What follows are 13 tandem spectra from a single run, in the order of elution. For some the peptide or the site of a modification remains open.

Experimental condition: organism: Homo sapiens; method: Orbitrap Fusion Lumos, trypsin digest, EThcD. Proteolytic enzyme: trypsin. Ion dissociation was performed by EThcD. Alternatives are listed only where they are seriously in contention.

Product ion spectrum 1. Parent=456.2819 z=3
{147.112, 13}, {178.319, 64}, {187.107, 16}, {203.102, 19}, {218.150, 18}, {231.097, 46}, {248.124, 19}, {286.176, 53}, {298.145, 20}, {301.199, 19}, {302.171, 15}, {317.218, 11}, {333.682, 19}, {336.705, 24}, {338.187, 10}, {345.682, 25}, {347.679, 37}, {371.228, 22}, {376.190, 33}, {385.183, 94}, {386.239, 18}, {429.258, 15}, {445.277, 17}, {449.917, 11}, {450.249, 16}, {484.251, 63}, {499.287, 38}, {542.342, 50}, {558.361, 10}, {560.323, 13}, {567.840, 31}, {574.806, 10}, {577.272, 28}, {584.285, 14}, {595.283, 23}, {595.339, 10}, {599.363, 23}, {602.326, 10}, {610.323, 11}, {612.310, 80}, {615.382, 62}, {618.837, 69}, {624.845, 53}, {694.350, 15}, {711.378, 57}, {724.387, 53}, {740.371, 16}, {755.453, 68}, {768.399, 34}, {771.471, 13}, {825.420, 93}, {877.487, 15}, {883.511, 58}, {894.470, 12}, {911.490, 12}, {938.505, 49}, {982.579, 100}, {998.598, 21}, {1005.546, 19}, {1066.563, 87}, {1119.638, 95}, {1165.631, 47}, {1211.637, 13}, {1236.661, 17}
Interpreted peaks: 147.112 y1; 218.150 y2; 301.199 z3; 317.218 y3; 371.228 y4-17; 429.258 y8^2; 499.287 y5-17
Best hit: LSVLPLIDQAVAK
Estimated confidence: 85%
Residues the ladder does not order: L1-P5, L6-A10
Another precursor seems to contribute: TEHVQVGGLQVAK/3 at m/z 455.92, with 231.097 b2; 445.277 y4; 558.361 y5; 595.283 b5; 615.382 y6; 694.350 b6; 771.471 y8; 998.598 y10

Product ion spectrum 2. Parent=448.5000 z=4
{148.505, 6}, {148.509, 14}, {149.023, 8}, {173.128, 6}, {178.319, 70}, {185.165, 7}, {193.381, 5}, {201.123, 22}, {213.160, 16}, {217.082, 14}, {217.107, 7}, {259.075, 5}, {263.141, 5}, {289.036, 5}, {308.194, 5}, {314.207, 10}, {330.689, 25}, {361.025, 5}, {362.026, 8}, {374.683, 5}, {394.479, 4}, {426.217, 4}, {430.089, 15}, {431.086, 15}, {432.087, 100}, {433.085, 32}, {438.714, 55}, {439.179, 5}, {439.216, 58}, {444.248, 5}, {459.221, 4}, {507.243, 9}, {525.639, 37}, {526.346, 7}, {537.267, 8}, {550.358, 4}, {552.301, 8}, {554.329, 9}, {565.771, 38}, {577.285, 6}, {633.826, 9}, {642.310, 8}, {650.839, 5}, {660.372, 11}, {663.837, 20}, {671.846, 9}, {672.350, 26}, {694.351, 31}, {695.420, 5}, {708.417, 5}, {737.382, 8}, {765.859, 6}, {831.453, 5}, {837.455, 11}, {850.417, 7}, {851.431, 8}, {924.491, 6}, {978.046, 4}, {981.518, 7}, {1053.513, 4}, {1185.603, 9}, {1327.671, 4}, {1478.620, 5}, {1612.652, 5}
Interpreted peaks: 217.082 b2; 394.479 y15^4; 426.217 c8^2; 444.248 p-17^4; 459.221 c4; 525.639 y15^3; 526.346 z5; 577.285 c11^2; 633.826 c12^2; 831.453 c16^2; 837.455 z16^2; 851.431 c8
Best hit: TDPQGVVHNSTLKPIGK
Estimated confidence: 90%
Residues the ladder does not order: P3-Q4, G5-H8, N9-T11, K13-G16

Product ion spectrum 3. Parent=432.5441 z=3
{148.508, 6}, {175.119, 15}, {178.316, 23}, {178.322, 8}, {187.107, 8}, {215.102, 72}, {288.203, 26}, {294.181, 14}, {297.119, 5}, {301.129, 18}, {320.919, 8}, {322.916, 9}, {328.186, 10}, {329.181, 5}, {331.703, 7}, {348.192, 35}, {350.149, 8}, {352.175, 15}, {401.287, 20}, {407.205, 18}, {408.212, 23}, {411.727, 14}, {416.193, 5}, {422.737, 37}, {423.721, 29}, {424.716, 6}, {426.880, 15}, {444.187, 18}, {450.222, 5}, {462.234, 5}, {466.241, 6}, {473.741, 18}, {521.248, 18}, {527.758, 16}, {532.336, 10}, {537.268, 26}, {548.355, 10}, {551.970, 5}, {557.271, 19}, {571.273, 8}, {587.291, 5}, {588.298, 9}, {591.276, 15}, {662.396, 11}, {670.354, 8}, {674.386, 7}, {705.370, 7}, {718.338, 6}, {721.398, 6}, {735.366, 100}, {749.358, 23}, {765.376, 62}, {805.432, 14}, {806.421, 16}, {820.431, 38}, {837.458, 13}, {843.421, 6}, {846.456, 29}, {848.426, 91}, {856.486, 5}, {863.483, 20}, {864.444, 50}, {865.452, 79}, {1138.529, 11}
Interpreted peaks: 175.119 y1; 350.149 b2; 473.741 y8^2; 843.421 z7; 1138.529 c9
Best hit: YWSAIAEHYR
Estimated confidence: 80%

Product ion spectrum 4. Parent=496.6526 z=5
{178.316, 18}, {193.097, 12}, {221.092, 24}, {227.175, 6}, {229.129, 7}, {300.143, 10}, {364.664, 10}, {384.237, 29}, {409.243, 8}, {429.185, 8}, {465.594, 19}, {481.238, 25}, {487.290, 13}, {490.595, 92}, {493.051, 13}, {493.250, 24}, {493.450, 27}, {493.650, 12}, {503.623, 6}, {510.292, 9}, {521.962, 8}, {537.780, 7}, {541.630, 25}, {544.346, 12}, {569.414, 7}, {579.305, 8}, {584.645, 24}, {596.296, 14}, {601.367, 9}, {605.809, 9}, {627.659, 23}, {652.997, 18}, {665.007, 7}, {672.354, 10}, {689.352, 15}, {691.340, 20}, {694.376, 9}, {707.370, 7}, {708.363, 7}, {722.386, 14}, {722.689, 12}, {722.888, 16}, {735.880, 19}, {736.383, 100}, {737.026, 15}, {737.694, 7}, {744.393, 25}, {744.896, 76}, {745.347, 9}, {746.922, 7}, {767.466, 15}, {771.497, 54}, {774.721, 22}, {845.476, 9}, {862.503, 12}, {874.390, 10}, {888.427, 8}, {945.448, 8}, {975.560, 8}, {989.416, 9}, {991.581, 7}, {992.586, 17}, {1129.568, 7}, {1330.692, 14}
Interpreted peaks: 409.243 z3; 465.594 y12^3; 493.051 p-18^5; 493.250 p-17^5; 493.450 p-17^5 iso1; 493.650 p-17^5 iso2; 541.630 y14^3; 579.305 z15^3; 584.645 y15^3; 596.296 c16^3; 627.659 y16^3; 652.997 c18^3; 665.007 z17^3; 689.352 y18^3; 691.340 c19^3; 694.376 z6; 737.026 c20^3; 745.347 c7; 774.721 c21^3; 874.390 c8; 989.416 c9
Best hit: INADGQEEDIPLTHVHLGDHLR
Estimated confidence: 99%
Residues the ladder does not order: I1-D4, P11-H16, L17-G18

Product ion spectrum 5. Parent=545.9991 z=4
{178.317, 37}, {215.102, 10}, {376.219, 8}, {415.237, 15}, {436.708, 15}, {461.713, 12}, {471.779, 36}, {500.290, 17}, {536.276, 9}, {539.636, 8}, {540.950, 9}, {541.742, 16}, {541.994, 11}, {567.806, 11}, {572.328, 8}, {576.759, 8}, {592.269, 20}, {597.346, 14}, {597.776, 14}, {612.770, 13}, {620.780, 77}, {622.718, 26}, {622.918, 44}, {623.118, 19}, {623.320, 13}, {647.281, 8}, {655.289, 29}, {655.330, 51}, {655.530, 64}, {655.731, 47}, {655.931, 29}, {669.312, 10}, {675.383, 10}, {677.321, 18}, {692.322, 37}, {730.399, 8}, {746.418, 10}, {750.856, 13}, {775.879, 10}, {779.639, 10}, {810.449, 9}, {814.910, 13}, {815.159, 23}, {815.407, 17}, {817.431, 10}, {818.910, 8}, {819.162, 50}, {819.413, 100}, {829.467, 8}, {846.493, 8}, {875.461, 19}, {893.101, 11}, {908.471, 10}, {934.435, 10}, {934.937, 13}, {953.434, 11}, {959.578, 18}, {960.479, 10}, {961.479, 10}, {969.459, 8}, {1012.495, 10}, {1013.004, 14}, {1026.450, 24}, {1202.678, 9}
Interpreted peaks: 436.708 b7^2; 541.742 p-17^4; 541.994 p-17^4 iso1; 597.776 y10^2; 647.281 z11^2; 655.289 y11^2; 934.435 z16^2; 934.937 z16^2 iso1; 1026.450 c17^2
Best hit: C(+57.02)HYLANIDGSEFHELTM(+15.99)K
Estimated confidence: 60%

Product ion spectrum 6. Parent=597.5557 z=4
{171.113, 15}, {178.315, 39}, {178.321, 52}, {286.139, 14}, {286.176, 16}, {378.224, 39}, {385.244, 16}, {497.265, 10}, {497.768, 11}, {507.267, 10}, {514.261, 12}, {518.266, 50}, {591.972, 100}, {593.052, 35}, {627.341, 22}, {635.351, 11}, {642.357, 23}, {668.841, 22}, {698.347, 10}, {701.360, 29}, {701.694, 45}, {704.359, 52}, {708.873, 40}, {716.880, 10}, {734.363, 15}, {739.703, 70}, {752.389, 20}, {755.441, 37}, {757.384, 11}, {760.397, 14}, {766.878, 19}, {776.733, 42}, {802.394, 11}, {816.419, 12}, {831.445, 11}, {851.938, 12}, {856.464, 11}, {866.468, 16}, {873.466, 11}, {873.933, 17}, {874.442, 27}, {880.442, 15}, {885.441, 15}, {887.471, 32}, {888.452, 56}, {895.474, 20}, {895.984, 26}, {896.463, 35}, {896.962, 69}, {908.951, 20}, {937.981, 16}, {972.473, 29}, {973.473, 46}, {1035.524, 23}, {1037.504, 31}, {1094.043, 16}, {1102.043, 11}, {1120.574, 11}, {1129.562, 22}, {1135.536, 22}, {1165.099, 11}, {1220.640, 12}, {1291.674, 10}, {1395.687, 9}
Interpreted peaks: 171.113 b2; 286.139 b3; 497.265 z10^2; 497.768 z10^2 iso1; 507.267 y14^3; 514.261 c5; 593.052 p-18^4; 627.341 z12^2; 635.351 y12^2; 642.357 c6; 698.347 c12^2; 701.360 y19^3; 701.694 y19^3 iso1; 708.873 z13^2; 716.880 y13^2; 734.363 z20^3; 739.703 y20^3; 752.389 z14^2; 757.384 c7; 760.397 y14^2; 766.878 c13^2; 802.394 c14^2; 816.419 z15^2; 851.938 c15^2; 856.464 z9; 873.933 z16^2; 874.442 z16^2 iso1; 880.442 c16^2; 885.441 c8; 908.951 c17^2; 937.981 z17^2; 972.473 c9; 973.473 c18^2; 1037.504 c19^2; 1094.043 c20^2; 1129.562 c21^2; 1135.536 c10; 1395.687 c12
Best hit: GLDPNKDQSYFLHAVGGEQIAK
Estimated confidence: 99%
Residues the ladder does not order: G1-L2, P4-N5, F11-L12

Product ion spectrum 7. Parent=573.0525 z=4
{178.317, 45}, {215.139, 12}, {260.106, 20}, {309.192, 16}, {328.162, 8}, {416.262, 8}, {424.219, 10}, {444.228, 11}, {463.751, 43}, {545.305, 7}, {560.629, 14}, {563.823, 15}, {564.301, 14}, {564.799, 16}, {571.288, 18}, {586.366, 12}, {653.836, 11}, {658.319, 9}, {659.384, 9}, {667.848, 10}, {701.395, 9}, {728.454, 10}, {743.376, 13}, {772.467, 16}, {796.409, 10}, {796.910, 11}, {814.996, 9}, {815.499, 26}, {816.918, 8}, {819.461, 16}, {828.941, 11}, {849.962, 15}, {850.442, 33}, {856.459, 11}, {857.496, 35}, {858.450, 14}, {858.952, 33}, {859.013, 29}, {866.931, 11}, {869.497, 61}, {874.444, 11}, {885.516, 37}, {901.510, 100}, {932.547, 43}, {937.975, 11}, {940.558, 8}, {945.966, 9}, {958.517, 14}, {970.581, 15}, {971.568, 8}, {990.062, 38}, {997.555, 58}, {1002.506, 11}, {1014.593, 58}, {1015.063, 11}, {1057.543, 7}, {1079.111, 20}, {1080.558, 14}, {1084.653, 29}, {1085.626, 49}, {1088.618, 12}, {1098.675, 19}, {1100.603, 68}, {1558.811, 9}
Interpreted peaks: 215.139 a2; 416.262 c3; 545.305 c4; 653.836 y11^2; 796.409 y13^2; 796.910 y13^2 iso1; 816.918 z14^2; 866.931 c14^2; 937.975 z16^2; 1002.506 c17^2
Best hit: IERELGWVPEETFETGLRK
Estimated confidence: 90%
Residues the ladder does not order: I1-R3, W7-V8, P9-E14, T15-L17, R18-K19
Another precursor seems to contribute: MQALDALLNR/2 at m/z 572.81, with 260.106 b2; 444.228 b4; 586.366 y5; 701.395 y6; 743.376 b7; 856.459 b8; 885.516 y8

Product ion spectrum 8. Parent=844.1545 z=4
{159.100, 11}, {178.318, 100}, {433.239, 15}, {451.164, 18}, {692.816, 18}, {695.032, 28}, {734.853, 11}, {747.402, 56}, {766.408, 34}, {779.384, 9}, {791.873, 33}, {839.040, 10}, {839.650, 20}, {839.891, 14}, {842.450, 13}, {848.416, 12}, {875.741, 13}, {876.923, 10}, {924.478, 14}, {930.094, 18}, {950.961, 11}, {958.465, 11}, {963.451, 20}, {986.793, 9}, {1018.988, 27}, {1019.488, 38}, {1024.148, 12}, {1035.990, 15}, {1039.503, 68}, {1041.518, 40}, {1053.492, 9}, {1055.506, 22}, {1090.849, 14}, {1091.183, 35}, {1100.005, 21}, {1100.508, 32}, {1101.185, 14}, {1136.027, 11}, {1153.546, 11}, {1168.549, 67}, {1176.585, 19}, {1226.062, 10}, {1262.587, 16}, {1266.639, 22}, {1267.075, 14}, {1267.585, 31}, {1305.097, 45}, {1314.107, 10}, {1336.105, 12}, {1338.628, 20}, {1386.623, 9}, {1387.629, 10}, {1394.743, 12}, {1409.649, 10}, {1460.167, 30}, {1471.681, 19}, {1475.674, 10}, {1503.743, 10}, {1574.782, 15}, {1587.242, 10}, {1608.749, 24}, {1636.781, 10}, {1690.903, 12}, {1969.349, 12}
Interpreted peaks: 159.100 z1; 433.239 c4; 734.853 z12^2; 766.408 c7; 791.873 z13^2; 839.650 p-18^4; 839.891 p-17^4; 842.450 z7+1; 848.416 z14^2; 875.741 y23^3; 876.923 z15^2; 924.478 c9; 930.094 y24^3; 958.465 y16^2; 986.793 y26^3; 1018.988 z17^2; 1019.488 z17^2 iso1; 1024.148 z27^3; 1039.503 c10; 1055.506 y18^2; 1090.849 z29^3; 1091.183 z29^3 iso1; 1100.005 c20^2; 1100.508 c20^2 iso1; 1153.546 c11; 1168.549 z20^2; 1176.585 z10; 1226.062 z21^2; 1267.585 c23^2; 1305.097 z23^2; 1336.105 c24^2; 1338.628 c13; 1386.623 z24^2; 1409.649 c25^2; 1460.167 c26^2; 1471.681 z26^2; 1475.674 c14; 1587.242 y28^2; 1608.749 c29^2
Best hit: SLSQAVYSADNQGHFGLNYEAYTHFTSPIR
Estimated confidence: 99%
Residues the ladder does not order: A5-V6, S8-A9, Y19-E20, A21-T23, S27-I29

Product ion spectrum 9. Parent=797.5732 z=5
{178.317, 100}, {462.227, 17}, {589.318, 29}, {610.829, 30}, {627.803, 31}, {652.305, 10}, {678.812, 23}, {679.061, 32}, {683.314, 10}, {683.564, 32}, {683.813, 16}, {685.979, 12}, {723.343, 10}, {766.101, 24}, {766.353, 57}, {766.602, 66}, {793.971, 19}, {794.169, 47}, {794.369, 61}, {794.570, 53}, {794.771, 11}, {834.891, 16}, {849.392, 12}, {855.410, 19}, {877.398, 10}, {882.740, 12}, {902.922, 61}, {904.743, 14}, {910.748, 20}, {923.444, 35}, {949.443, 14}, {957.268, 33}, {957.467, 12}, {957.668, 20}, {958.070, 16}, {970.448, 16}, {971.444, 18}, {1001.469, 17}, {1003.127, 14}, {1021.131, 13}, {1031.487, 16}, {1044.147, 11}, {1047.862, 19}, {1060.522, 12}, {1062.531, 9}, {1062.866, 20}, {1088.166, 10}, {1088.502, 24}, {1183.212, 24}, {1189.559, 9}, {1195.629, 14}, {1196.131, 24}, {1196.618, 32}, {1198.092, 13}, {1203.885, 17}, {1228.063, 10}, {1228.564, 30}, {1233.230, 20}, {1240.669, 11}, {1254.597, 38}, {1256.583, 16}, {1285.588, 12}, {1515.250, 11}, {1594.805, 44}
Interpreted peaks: 462.227 y9^2; 627.803 y12^2; 652.305 c11^2; 793.971 p-18^5; 794.169 p-17^5; 794.369 p-17^5 iso1; 794.570 p-17^5 iso2; 794.771 p-17^5 iso3; 834.891 c14^2; 855.410 c7; 882.740 c23^3; 910.748 b24^3; 923.444 y9; 970.448 c17^2; 1003.127 c26^3; 1021.131 b27^3; 1031.487 y19^2; 1044.147 z29^3; 1088.166 c29^3; 1088.502 c29^3 iso1; 1203.885 c32^3; 1228.564 z34^3; 1254.597 y12; 1256.583 c34^3; 1285.588 c35^3
Best hit: FHHISTDEVYGDLHGVDDLFTETTPYAPSSPYSASK
Estimated confidence: 90%
Residues the ladder does not order: F1-H2, H3-D7, E8-G11, D12-H14, G15-D17, D18-T23, P25-Y26, P28-S29, S30-Y32, S33-A34

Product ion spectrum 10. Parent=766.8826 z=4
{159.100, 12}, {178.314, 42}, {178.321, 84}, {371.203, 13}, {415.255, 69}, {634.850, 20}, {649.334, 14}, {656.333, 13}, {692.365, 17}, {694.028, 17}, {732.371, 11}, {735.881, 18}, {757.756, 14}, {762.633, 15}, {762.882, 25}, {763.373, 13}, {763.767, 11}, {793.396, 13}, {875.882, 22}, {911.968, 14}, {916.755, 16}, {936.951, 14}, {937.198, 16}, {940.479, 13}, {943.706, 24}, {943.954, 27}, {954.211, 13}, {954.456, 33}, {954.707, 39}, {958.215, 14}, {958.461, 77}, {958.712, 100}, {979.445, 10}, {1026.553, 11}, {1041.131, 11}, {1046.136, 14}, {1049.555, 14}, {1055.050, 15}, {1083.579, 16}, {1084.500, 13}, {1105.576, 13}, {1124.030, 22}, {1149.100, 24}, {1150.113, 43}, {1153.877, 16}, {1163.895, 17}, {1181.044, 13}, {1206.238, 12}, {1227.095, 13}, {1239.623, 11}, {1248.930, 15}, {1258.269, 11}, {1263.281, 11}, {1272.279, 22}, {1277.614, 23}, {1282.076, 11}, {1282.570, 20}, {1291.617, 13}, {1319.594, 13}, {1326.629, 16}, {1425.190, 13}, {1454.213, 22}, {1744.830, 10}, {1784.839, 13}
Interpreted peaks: 159.100 z1; 911.968 y15-17^2; 1055.050 z18^2; 1105.576 z19^2; 1239.623 z21^2; 1326.629 c22^2; 1425.190 z24^2; 1454.213 c25^2; 1784.839 c15
Best hit: QANQEMHTAITELNWRPWVEEALAAR
Estimated confidence: 90%
Residues the ladder does not order: Q1-A2, N3-E5, M6-H7, A9-W15, R16-A22, L23-A25

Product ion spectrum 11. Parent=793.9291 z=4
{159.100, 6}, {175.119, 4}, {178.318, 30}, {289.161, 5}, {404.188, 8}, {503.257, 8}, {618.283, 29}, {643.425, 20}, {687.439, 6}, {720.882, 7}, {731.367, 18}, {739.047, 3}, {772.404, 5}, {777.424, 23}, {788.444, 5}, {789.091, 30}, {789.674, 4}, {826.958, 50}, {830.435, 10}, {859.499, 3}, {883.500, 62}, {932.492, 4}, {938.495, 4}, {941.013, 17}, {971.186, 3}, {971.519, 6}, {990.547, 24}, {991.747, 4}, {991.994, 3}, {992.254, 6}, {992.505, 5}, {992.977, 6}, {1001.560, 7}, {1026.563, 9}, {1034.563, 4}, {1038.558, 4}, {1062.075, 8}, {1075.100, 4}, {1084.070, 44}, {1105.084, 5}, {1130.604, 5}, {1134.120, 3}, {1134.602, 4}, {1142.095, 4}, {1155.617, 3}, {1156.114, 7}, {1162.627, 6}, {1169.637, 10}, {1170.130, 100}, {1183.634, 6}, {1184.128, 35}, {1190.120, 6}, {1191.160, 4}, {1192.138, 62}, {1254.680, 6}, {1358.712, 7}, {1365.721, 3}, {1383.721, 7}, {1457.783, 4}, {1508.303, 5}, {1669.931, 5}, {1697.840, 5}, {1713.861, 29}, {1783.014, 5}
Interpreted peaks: 159.100 z1; 175.119 y1; 739.047 b21^3; 789.674 p-17^4; 859.499 y8; 971.186 b28^3; 971.519 b28^3 iso1; 991.994 b19-18^2; 1365.721 c26^2; 1508.303 c29^2
Best hit: QTHAGRPWDGIDPITVGAQTIVGLQTVVSR
Estimated confidence: 60%

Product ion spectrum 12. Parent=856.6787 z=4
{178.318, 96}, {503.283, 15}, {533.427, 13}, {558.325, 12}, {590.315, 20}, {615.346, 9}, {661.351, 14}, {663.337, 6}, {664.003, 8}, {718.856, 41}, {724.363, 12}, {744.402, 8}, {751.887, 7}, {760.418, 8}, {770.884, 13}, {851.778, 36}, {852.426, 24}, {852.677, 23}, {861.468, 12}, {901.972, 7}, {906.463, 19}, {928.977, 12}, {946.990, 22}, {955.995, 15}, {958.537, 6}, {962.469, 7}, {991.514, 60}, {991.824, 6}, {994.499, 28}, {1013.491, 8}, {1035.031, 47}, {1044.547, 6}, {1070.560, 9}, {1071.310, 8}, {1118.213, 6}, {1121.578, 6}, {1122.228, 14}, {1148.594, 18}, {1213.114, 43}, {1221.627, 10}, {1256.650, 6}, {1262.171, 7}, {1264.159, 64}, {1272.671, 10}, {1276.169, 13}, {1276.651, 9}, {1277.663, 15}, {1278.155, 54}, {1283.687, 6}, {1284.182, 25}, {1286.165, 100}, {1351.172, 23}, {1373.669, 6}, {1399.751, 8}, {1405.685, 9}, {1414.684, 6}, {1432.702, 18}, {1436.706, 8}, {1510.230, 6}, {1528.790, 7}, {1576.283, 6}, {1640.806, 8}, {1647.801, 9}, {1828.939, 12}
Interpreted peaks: 615.346 c5; 718.856 y12^2; 724.363 z6; 852.426 p-17^4; 852.677 p-17^4 iso1; 1013.491 y8; 1436.706 y12; 1576.283 z29^2
Best hit: QQIIDSVYQGAGQLAVNAMPPTQWSYDTTIK
Estimated confidence: 60%

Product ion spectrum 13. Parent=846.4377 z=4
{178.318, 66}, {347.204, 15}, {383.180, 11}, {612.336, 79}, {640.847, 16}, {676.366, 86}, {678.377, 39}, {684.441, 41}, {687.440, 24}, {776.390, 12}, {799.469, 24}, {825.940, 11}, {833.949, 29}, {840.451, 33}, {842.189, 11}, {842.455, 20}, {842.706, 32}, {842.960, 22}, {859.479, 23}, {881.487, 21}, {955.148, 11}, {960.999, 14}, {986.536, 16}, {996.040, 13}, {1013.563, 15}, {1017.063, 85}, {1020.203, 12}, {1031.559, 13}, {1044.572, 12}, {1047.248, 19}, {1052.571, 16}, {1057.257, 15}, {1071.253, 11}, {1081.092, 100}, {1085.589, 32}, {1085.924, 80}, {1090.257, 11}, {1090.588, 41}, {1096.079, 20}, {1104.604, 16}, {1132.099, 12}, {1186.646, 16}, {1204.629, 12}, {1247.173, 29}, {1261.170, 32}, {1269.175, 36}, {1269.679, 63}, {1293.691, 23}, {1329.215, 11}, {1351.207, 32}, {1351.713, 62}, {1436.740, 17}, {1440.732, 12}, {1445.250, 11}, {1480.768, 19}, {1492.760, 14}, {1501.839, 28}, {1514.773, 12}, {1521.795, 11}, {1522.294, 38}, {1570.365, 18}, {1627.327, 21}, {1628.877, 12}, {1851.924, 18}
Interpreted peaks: 842.189 p-17^4; 960.999 y18^2; 1204.629 z12; 1269.175 z24^2; 1269.679 z24^2 iso1; 1492.760 z14; 1627.327 y32^2
Best hit: EAVEATGATASVIYVPAPFC(+57.02)KDSILEAAFGGIK
Estimated confidence: 60%